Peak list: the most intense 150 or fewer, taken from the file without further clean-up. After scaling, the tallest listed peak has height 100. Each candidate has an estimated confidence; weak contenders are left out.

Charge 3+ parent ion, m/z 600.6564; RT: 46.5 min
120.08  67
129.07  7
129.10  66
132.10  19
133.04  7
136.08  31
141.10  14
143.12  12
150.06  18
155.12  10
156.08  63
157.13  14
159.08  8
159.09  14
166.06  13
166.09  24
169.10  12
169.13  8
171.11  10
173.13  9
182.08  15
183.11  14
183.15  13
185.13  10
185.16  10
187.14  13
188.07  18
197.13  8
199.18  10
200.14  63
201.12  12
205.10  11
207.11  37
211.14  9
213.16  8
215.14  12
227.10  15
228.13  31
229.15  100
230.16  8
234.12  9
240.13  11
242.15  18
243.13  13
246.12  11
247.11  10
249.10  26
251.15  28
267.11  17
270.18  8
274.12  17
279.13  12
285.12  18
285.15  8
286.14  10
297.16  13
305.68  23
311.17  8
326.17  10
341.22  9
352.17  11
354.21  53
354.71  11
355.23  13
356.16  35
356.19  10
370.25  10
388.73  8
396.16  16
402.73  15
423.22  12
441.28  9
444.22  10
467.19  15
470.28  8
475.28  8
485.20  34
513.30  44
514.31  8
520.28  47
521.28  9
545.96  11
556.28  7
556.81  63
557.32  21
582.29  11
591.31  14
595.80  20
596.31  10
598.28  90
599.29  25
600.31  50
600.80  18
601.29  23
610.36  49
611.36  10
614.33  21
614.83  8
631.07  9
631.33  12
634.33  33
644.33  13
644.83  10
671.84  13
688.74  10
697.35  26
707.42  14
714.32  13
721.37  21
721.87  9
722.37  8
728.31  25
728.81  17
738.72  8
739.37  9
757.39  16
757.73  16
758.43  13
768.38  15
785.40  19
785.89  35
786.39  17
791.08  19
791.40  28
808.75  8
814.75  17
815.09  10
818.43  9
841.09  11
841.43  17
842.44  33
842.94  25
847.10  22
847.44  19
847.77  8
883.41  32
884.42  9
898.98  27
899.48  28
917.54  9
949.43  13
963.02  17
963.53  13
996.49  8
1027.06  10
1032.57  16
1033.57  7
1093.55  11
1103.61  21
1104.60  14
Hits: {"AKAIEPPPLDAVIEAEH": "almost certain"}
Modified residues: none | Formula: C81H130N20O26 | Monoisotopic mass: 1798.9465 Da | Precursor error: +0.5 ppm | Share of listed intensity explained: 33% | Bonds covered: 13 of 16 | Taxon: Homo sapiens | Neutral mass: 1798.947 Da | Peptide ends: one end was not made by the enzyme | Residues the ladder does not order: A1-K2, A3-E5
Explained peaks:
598.28: y5
156.08: y1
200.14: b2
354.21: b7++
610.36: b6
520.28: int PPPLD
513.30: b5
356.16: y3
485.20: y4
883.41: y8
697.35: y6
599.29: y5 isotope
305.68: b6++
1103.61: b11
595.80: y11++
285.12: y2
267.11: y2-H2O
1032.57: b10
768.38: y7
402.73: b8++
467.19: y4-H2O
591.31: int PPPLDA
183.11: b2-NH3
707.42: b7
1104.60: b11 isotope
758.43: b15++
644.33: y12++
423.22: int PPLD
354.71: b7++ isotope
1093.55: y10
596.31: y11++ isotope
611.36: b6 isotope
326.17: int PLD
644.83: y12++ isotope
286.14: int DAV
917.54: b9
521.28: int PPPLD isotope
996.49: y9
514.31: b5 isotope
1033.57: b10 isotope

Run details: Sample: Homo sapiens. The study asks whether arginines in the RG-rich regions of the human RNA-binding protein PRRC2B are methylated. HA-tagged PRRC2B was immunoprecipitated from transfected HEK 293T cells, digested with chymotrypsin and analysed by LC-MS/MS to map methylated arginines. Anti-HA immunoprecipitation from HEK 293T cells; S-trap digestion with chymotrypsin, reduction and alkylation, Oasis HLB cleanup; nanoAcquity nanoLC on Q Exactive Plus, DDA Top10; Proteome Discoverer search for arginine methylation. Conditions of this sample: strain: HEK 293T; extract: chymotrypsin digest. The protease here was chymotrypsin. Dissociation method: HCD.